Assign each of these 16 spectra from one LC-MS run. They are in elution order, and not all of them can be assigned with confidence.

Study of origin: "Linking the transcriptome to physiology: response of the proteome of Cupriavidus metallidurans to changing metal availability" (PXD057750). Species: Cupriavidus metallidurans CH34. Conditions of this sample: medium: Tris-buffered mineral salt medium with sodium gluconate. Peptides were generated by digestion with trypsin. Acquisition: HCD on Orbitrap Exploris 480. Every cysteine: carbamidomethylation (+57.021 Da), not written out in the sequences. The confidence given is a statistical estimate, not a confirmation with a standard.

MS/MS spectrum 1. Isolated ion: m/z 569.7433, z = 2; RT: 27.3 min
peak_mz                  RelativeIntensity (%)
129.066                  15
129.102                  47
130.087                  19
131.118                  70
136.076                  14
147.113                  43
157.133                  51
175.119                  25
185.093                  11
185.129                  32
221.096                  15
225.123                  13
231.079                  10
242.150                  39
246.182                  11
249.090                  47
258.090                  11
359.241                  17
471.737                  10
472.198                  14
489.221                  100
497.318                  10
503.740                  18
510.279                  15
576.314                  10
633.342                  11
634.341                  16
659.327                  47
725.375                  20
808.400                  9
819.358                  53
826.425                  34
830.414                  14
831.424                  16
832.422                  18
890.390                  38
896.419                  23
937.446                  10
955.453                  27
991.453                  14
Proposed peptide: M(ox)TACGIPCGR
ID confidence: near certain
Monoisotopic mass: 1137.4729 Da; Precursor mass error: -0.8 ppm; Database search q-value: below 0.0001
Annotation:
175.12  y1 +R
489.22  y4 +PCG
659.33  y6 +GI
819.36  y7 +C
890.39  y8 +A
991.45  y9 +T
249.09  b2 +M(ox)T
472.20  y4-NH3
185.09  b2-CH4SO
231.08  b2-H2O
221.10  a2

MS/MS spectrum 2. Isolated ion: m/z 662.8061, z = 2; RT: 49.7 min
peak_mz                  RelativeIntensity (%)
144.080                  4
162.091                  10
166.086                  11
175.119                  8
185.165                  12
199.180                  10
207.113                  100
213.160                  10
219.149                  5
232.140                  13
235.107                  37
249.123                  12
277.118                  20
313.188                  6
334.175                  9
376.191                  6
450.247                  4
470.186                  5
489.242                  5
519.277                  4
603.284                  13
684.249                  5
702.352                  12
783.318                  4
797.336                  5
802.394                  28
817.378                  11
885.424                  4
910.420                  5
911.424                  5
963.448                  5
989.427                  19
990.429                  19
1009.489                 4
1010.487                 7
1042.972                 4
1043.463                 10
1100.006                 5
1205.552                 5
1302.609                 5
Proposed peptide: FEVM(ox)PADADSVK
ID confidence: very likely
Monoisotopic mass: 1323.6017 Da; Precursor mass error: -3.0 ppm; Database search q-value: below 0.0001
Annotation:
519.28  y5
802.39  y8 +PAD
277.12  b2 +FE
376.19  b3 +V
249.12  a2
Further peaks fit a co-eluting peptide: SFVLICHDRDVPSKGDDVNQEGR, 4+, precursor 661.57. Ions: y1 175.12, y2 232.14, b2 235.11, b3 334.18, y4 489.24, y5 603.28, y6 702.35, y7 817.38, y9 989.43

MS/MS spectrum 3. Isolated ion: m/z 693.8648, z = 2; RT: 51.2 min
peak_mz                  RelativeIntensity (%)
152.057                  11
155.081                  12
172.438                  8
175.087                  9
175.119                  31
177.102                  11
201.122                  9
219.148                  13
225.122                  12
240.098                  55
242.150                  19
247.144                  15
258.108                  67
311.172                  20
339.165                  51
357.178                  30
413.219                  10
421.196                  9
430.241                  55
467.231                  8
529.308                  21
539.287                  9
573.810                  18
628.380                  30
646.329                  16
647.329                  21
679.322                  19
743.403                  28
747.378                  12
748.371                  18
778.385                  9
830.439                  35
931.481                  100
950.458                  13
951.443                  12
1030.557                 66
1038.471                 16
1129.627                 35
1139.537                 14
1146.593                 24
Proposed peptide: EQVVTSDVVPTGR
ID confidence: near certain
Monoisotopic mass: 1385.7151 Da; Precursor mass error: -0.0 ppm; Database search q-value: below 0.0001
Annotation:
175.12  y1 +R
430.24  y4 +PTG
529.31  y5 +V
628.38  y6 +V
743.40  y7 +D
830.44  y8 +S
931.48  y9 +T
1030.56  y10 +V
1129.63  y11 +V
258.11  b2 +EQ
357.18  b3 +V
413.22  y4-NH3
240.10  b2-H2O
339.17  b3-H2O
539.29  b5-H2O
201.12  internal VT

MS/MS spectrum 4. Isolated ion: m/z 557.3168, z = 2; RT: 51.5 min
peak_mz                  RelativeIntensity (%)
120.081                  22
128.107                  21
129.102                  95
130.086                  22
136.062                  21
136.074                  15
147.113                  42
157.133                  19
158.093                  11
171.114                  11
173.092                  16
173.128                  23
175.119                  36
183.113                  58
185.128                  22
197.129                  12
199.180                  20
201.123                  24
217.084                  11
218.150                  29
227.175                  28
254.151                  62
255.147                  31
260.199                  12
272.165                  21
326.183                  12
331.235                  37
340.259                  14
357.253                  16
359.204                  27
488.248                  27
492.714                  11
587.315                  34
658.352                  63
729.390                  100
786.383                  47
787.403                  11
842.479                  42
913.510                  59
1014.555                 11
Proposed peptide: VTALAAVESPR
ID confidence: near certain
Monoisotopic mass: 1112.6190 Da; Precursor mass error: +0.1 ppm; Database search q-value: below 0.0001
Annotation:
175.12  y1 +R
359.20  y3 +SP
488.25  y4 +E
587.32  y5 +V
658.35  y6 +A
729.39  y7 +A
842.48  y8 +L
913.51  y9 +A
1014.56  y10 +T
201.12  b2 +VT
158.09  y1-NH3
255.15  y2-NH3
183.11  b2-H2O
254.15  b3-H2O
173.13  a2
157.13  internal AL-CO
171.11  internal AV
173.09  internal TA
185.13  internal AL
217.08  internal ES

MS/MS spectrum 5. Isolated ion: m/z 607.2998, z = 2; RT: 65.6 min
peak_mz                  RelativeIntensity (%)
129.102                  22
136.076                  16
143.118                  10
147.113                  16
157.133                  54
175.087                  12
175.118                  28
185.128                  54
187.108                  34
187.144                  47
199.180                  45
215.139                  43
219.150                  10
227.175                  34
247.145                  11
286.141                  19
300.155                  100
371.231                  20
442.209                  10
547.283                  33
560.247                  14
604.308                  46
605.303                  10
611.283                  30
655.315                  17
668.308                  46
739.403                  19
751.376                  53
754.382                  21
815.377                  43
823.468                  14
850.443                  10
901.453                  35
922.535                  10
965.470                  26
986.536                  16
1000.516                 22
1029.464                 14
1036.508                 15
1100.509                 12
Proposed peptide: IADVFGPGM(ox)YK
ID confidence: near certain
Monoisotopic mass: 1212.5849 Da; Precursor mass error: +0.1 ppm; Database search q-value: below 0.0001
Annotation:
147.11  y1 +K
611.28  y5
668.31  y6 +G
815.38  y7 +F
1029.46  y9 +DV
1100.51  y10 +A
185.13  b2 +IA
300.16  b3 +D
129.10  y1-H2O
547.28  y5-CH4SO
604.31  y6-CH4SO
751.38  y7-CH4SO
850.44  y8-CH4SO
965.47  y9-CH4SO
1036.51  y10-CH4SO
157.13  a2
286.14  internal ADV
136.08  imm. Y

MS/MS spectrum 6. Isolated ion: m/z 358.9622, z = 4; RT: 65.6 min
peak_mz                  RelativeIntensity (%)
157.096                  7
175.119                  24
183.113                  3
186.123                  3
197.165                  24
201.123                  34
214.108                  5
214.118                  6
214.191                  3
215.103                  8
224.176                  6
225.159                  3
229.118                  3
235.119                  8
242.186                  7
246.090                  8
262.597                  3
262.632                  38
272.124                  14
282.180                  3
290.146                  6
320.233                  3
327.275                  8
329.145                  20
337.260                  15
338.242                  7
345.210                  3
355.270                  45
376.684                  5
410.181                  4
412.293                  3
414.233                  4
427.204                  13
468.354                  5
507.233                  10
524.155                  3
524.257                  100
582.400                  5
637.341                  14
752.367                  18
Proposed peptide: KLILGGVDIPHDR
ID confidence: near certain
Monoisotopic mass: 1431.8198 Da; Precursor mass error: -0.1 ppm; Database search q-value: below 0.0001
Annotation:
175.12  y1 +R
290.15  y2 +D
427.20  y3 +H
214.11  y3++
524.26  y4 +P
262.63  y4++
637.34  y5 +I
752.37  y6 +D
376.68  y6++
242.19  b2 +KL
355.27  b3 +I
468.35  b4 +L
582.40  b6 +GG
410.18  y3-NH3
507.23  y4-NH3
224.18  b2-H2O
225.16  b2-NH3
337.26  b3-H2O
338.24  b3-NH3
214.19  a2
327.28  a3
157.10  internal GV
201.12  internal DI-CO
214.12  internal GGV
215.10  internal VD
229.12  internal DI
235.12  internal PH
272.12  internal GVD
329.15  internal GGVD

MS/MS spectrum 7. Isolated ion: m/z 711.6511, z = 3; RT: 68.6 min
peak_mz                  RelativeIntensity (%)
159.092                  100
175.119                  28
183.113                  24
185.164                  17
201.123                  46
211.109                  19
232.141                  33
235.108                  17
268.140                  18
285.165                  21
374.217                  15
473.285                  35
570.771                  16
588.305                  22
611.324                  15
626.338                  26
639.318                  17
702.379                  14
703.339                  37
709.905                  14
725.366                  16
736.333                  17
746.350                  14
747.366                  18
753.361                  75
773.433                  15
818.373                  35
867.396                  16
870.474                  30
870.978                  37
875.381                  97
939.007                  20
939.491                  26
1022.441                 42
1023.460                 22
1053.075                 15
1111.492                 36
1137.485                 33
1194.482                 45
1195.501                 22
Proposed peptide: QRPEGANWGDFGDDDQLGR
ID confidence: near certain
Monoisotopic mass: 2131.9308 Da; Precursor mass error: +0.3 ppm; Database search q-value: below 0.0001
Annotation:
175.12  y1 +R
232.14  y2 +G
473.29  y4 +QL
588.31  y5 +D
703.34  y6 +D
818.37  y7 +D
875.38  y8 +G
1022.44  y9 +F
1137.49  y10 +D
1194.48  y11 +G
285.17  b2 +QR
639.32  b6
753.36  b7 +N
1111.49  b10 +WGD
268.14  b2-NH3
736.33  b7-NH3
611.32  a6
725.37  a7
159.09  imm. W

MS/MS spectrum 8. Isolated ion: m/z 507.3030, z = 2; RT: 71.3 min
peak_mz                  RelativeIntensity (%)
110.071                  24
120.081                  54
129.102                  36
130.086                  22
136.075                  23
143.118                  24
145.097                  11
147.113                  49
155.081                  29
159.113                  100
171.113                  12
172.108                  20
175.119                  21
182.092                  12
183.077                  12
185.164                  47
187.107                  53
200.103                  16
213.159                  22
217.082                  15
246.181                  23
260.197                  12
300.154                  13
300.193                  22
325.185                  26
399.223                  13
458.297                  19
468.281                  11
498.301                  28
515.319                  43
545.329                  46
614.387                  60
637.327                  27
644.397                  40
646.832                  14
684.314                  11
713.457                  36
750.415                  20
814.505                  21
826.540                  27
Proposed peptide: QAGLVGELVK
ID confidence: near certain
Monoisotopic mass: 1012.5917 Da; Precursor mass error: -0.2 ppm; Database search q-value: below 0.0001
Annotation:
147.11  y1 +K
246.18  y2 +V
545.33  y5 +GEL
644.40  y6 +V
814.51  y8 +GL
200.10  b2 +QA
129.10  y1-H2O
130.09  y1-NH3
182.09  b2-H2O
183.08  b2-NH3
637.33  b7-H2O
750.42  b8-H2O
172.11  a2
498.30  parent-H2O++
300.15  internal GEL
399.22  internal LVGE
Further peaks fit a co-eluting peptide: SVIVVGPTLK, 2+, precursor 506.82. Ions: b2 187.11, y2 260.20, b3 300.19, y4 458.30, y5 515.32, y6 614.39, y7 713.46, y8 826.54

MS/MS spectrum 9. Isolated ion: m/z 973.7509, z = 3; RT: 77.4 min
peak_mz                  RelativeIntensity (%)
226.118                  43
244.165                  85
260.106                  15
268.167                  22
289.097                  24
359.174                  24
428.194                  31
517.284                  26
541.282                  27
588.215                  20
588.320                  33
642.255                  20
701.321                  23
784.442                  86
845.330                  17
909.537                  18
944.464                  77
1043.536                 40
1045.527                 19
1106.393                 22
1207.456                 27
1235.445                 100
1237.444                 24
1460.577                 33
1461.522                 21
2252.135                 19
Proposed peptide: CTECVGHFDEPQCQQVCPVACIPK
ID confidence: very likely
Monoisotopic mass: 2918.2278 Da; Precursor mass error: +1.0 ppm; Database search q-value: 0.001
Annotation:
244.17  y2 +PK
517.28  y4 +CI
588.32  y5 +A
784.44  y7 +PV
944.46  y8 +C
1043.54  y9 +V
1106.39  b9
1235.45  b10 +E
1460.58  b12 +PQ
1207.46  a10
226.12  internal PQ
260.11  internal CV
268.17  internal PVA
289.10  internal QC
428.19  internal CPVA
541.28  internal PVACI

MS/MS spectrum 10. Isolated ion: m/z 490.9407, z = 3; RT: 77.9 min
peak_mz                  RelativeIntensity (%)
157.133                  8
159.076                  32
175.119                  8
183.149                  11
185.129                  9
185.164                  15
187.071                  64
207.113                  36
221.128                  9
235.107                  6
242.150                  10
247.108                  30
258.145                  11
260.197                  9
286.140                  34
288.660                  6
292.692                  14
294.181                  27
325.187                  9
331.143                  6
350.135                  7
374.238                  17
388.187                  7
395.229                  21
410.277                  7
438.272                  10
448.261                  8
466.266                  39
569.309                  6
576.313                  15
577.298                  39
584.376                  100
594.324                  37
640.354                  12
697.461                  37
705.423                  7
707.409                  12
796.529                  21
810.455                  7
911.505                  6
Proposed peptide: IAEVFTGIAGSHIR
ID confidence: very likely
Monoisotopic mass: 1469.7991 Da; Precursor mass error: +0.8 ppm; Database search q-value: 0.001
Annotation:
175.12  y1 +R
569.31  y5
640.35  y6 +A
810.46  y8 +GI
911.51  y9 +T
185.13  b2 +IA
395.23  b4-H2O
157.13  a2
Further peaks fit a co-eluting peptide: GEVLPIGGLK, 2+, precursor 491.80. Ions: b2 187.07, y2 260.20, b3 286.14, y4 374.24, y6 584.38, y7 697.46, y8 796.53

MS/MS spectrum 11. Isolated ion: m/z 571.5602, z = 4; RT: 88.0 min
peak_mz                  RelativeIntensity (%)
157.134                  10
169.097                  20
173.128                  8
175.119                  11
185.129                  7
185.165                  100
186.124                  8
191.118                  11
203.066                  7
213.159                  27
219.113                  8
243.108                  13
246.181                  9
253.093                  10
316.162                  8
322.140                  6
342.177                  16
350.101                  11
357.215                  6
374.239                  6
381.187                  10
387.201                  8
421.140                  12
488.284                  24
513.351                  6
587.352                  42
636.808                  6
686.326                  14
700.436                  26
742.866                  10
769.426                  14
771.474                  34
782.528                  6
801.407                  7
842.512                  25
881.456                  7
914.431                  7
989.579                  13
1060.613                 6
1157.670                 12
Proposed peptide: VLSDM(ox)AIHDKPAFAAIVNQVK
ID confidence: near certain
Monoisotopic mass: 2282.2093 Da; Precursor mass error: +1.1 ppm; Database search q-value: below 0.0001
Annotation:
246.18  y2 +VK
374.24  y3 +Q
488.28  y4 +N
587.35  y5 +V
700.44  y6 +I
771.47  y7 +A
842.51  y8 +A
989.58  y9 +F
1060.61  y10 +A
1157.67  y11 +P
769.43  y14++ +HDK
213.16  b2 +VL
357.22  y3-NH3
185.17  a2
157.13  internal AI-CO
169.10  internal PA
185.13  internal AI
191.12  internal AF-CO
203.07  internal SD
219.11  internal AF
243.11  internal NQ
253.09  internal HD
342.18  internal VNQ
350.10  internal SDM(ox)
381.19  internal HDK
387.20  internal PAFA
421.14  internal SDM(ox)A

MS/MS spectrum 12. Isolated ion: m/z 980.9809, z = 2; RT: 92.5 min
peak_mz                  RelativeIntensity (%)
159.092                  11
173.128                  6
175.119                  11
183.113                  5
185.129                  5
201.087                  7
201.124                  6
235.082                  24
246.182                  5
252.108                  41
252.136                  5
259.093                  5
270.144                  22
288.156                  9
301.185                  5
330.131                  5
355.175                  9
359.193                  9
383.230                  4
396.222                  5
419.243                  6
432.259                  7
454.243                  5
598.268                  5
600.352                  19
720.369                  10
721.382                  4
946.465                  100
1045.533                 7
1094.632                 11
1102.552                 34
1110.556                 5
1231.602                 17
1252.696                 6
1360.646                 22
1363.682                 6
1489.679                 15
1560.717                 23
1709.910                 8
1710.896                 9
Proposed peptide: LSSIAEEEGVPEATEMIR
ID confidence: near certain
Monoisotopic mass: 1959.9459 Da; Precursor mass error: +0.7 ppm; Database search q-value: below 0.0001
Annotation:
175.12  y1 +R
419.24  y3 +MI
720.37  y6 +ATE
946.47  y8 +PE
1045.53  y9 +V
1102.55  y10 +G
1231.60  y11 +E
1360.65  y12 +E
1489.68  y13 +E
1560.72  y14 +A
201.12  b2 +LS
288.16  b3 +S
183.11  b2-H2O
270.14  b3-H2O
383.23  b4-H2O
173.13  a2
185.13  internal IA
201.09  internal AE
259.09  internal EE
330.13  internal AEE
359.19  internal SSIA

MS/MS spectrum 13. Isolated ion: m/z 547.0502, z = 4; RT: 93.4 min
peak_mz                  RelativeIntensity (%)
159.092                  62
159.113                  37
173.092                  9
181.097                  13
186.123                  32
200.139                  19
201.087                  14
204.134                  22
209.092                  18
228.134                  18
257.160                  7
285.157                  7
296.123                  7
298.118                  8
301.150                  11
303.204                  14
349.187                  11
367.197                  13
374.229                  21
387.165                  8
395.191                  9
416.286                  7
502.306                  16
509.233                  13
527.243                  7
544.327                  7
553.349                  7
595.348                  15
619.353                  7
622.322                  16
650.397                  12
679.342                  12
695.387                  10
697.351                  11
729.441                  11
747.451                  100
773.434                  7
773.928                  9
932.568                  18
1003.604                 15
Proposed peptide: EPSVNLGVAEWAGKPPHLVGK
ID confidence: near certain
Monoisotopic mass: 2184.1691 Da; Precursor mass error: +1.2 ppm; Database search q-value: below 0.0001
Annotation:
204.13  y2 +GK
303.20  y3 +V
416.29  y4 +L
553.35  y5 +H
650.40  y6 +P
747.45  y7 +P
374.23  y7++
932.57  y9 +GK
1003.60  y10 +A
502.31  y10++
595.35  y11++ +W
695.39  y13++ +AE
773.43  y15++ +GV
527.24  b5
697.35  b7 +LG
186.12  y2-H2O
209.09  b2-H2O
296.12  b3-H2O
395.19  b4-H2O
509.23  b5-H2O
622.32  b6-H2O
679.34  b7-H2O
173.09  internal AE-CO
200.14  internal NL-CO
201.09  internal AE
228.13  internal NL
257.16  internal AGK
285.16  internal NLG
301.15  internal SVN
387.17  internal AEW
544.33  internal PPHLV
159.09  imm. W

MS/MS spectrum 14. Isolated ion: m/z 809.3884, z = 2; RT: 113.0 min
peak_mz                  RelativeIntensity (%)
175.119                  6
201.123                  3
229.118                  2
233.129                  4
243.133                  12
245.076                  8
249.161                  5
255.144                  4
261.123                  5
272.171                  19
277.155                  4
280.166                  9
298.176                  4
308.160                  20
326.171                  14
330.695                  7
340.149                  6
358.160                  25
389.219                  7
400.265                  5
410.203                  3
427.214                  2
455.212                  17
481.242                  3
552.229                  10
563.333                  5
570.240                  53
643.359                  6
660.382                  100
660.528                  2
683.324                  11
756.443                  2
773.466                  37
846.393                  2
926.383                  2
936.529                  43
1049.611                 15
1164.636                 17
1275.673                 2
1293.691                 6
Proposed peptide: (pyro)-QAVQALVFGEDCAAR
ID confidence: toss-up
Annotation:
175.12  y1 +R
410.20  b4
481.24  b5 +A

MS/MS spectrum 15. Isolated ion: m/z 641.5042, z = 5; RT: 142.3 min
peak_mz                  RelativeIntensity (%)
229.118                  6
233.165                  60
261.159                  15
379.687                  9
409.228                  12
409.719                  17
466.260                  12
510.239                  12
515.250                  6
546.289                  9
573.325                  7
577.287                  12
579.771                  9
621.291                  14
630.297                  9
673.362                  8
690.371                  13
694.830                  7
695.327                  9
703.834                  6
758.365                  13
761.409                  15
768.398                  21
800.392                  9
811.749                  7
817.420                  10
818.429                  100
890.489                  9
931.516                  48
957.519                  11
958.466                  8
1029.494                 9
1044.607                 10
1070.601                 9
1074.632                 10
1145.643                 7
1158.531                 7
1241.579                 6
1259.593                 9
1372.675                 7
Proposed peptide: LDPFLMLDAFGTDNKDDYIGGFPDHPHR
ID confidence: toss-up
Annotation:
409.23  y3 +PHR
546.29  y4 +H
758.37  y6 +PD
379.69  y6++
510.24  y9++ +GGF
229.12  b2 +LD
Further peaks fit a co-eluting peptide: LFGTQDRLESAAETLLGALCNKR, 4+, precursor 641.59. Ions: b2 261.16, y4 577.29, y5 690.37, y6 761.41, y7 818.43, y8 931.52, y10 1145.64

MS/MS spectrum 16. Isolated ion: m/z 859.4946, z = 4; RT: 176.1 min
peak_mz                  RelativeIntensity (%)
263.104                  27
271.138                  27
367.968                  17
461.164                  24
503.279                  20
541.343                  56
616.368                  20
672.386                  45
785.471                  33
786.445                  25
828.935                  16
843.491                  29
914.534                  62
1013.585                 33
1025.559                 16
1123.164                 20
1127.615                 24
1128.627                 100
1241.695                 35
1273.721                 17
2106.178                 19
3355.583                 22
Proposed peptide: GNVIDLAVGVIIGAAFGKIVDSVVNDLIMPVIGR
ID confidence: toss-up
Annotation:
541.34  y5
672.39  y6 +M
785.47  y7 +I
1013.59  y9 +DL
1127.62  y10 +N
271.14  b3 +GNV
Further peaks fit a co-eluting peptide: FDESIDVAVQLGIDAK, 2+, precursor 860.45. Ions: b2 263.10, y5 503.28, y6 616.37, y8 843.49, y9 914.53, y11 1128.63